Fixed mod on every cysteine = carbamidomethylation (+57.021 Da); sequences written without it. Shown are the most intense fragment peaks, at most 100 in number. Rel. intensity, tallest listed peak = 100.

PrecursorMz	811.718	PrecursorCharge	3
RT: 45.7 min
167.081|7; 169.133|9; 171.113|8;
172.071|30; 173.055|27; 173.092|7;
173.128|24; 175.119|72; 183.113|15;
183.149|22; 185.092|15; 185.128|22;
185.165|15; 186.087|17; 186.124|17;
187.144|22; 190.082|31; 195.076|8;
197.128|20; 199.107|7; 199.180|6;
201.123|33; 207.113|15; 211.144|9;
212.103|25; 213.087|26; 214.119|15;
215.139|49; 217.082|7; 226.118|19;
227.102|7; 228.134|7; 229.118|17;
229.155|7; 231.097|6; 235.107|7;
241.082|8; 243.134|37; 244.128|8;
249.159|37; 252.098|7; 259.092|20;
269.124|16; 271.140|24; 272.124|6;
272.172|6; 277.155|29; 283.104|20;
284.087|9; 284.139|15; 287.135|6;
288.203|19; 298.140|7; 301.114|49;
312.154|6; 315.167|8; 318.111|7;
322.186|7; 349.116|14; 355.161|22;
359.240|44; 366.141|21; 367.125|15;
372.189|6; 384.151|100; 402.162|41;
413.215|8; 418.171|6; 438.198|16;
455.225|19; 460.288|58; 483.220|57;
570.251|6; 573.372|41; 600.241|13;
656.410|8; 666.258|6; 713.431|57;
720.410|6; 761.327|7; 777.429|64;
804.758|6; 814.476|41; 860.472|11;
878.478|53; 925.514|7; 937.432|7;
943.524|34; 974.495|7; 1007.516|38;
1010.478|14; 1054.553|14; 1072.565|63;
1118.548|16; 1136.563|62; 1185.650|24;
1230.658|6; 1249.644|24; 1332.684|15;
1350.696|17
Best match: DGQTVSFGGSM(ox)TLEETGM(ox)LTALR
Confidence: almost certain
Matched intensity: 69% | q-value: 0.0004 | Protein match: LUD domain-containing protein (RIL182_01604, C7G828) | Protein positions: 46-68 | Protein's organism: Roseburia intestinalis | Observed mass: 2432.132 Da | Order taken from the database: D1-G2, V5-M11
Peak labels:
175.119 → y1
288.203 → y2
359.240 → y3
460.288 → y4
573.372 → y5
720.410 → y6
777.429 → y7
878.478 → y8
1007.516 → y9
1136.563 → y10
1249.644 → y11
1350.696 → y12
173.055 → b2
301.114 → b3
402.162 → b4
656.410 → y6-CH4SO
713.431 → y7-CH4SO
814.476 → y8-CH4SO
860.472 → y8-H2O
943.524 → y9-CH4SO
1072.565 → y10-CH4SO
1118.548 → y10-H2O
1185.650 → y11-CH4SO
1332.684 → y12-H2O
283.104 → b3-H2O
284.087 → b3-NH3
384.151 → b4-H2O
483.220 → b5-H2O
570.251 → b6-H2O
173.092 → internal-TA
173.128 → internal-TV-CO
183.113 → internal-TV-H2O
185.128 → internal-AL
186.087 → internal-GQ
187.144 → internal-TL-CO
197.128 → internal-TL-H2O
201.123 → internal-TV
207.113 → internal-SF-CO
213.087 → internal-ET-H2O
215.139 → internal-TL
231.097 → internal-ET
235.107 → internal-SF
241.082 → internal-EE-H2O
243.134 → internal-LE
259.092 → internal-EE
269.124 → internal-GQT-H2O
287.135 → internal-GQT
349.116 → internal-GGSM(ox)

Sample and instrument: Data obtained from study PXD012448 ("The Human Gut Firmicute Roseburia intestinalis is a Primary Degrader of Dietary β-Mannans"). Taxon: Roseburia intestinalis L1-82. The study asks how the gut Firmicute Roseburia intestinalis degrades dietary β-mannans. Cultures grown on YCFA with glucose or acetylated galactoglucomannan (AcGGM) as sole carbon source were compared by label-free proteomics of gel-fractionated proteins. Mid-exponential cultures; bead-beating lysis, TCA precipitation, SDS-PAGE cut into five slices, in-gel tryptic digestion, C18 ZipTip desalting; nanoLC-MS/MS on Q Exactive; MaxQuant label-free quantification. Recorded for this sample: strain: L1-82; genome: PRJNA30005; medium: YCFA with 0.5% acetylated galactoglucomannan; time: mid-exponential phase. Cleaved with trypsin. Acquisition: HCD on Q Exactive.